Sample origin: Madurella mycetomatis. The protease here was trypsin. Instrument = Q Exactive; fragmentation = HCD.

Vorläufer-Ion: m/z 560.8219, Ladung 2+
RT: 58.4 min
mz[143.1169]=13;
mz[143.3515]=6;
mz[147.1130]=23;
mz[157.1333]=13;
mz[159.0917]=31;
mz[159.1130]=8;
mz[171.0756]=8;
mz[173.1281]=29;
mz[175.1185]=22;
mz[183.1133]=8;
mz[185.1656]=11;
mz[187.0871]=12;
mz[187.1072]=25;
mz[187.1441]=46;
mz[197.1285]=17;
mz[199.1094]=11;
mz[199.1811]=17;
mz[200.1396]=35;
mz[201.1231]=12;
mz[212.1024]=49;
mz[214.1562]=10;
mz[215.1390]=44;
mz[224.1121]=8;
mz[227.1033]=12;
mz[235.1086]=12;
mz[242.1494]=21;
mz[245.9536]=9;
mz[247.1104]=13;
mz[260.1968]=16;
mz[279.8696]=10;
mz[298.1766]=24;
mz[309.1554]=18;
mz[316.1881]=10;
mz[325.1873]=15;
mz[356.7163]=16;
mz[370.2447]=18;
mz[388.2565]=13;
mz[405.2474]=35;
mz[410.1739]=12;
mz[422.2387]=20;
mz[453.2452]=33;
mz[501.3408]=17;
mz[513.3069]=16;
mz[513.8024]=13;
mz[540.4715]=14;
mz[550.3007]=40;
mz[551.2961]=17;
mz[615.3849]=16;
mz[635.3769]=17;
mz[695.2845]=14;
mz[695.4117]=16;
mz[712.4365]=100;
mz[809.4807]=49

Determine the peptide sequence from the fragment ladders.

The 2+ precursor at m/z 560.8219 corresponds to a neutral mass of 1119.629 Da.

With water plus a proton (19.018) as the starting point, the y ladder from the C-terminus reads:
y1 147.1130: +128.0952 = K
y2 260.1968: +113.0838 = L/I
y3 388.2565: +128.0597 = Q
y4 501.3408: +113.0843 = L/I
y5 615.3849: +114.0441 = N
y6 712.4365: +97.0516 = P
y7 809.4807: +97.0442 = P
Step from the last y ion to MH+: 311.16 = residues left unassigned

Partial sequence: [311.16]PPNLQLK. L = Leu or Ile.

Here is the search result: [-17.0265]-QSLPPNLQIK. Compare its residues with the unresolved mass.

- [-17.0265]-QSL: calculated 311.148, observed 311.16
Peptide mass: 1119.629 Da (calculated).

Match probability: 99%
Ions assigned:
| m/z | ion |
|---|---|
| 147.1130 | y1 |
| 171.0756 | a2 |
| 260.1968 | y2 |
| 298.1766 | internal SLP |
| 309.1554 | internal PPN |
| 325.1873 | internal PNL |
| 370.2447 | y3-H2O |
| 388.2565 | y3 |
| 405.2474 | y7^2+ |
| 422.2387 | internal LPPN |
| 453.2452 | internal PNLQ |
| 501.3408 | y4 |
| 550.3007 | internal PPNLQ |
| 615.3849 | y5 |
| 695.4117 | y6-NH3 |
| 712.4365 | y6 |
| 809.4807 | y7 |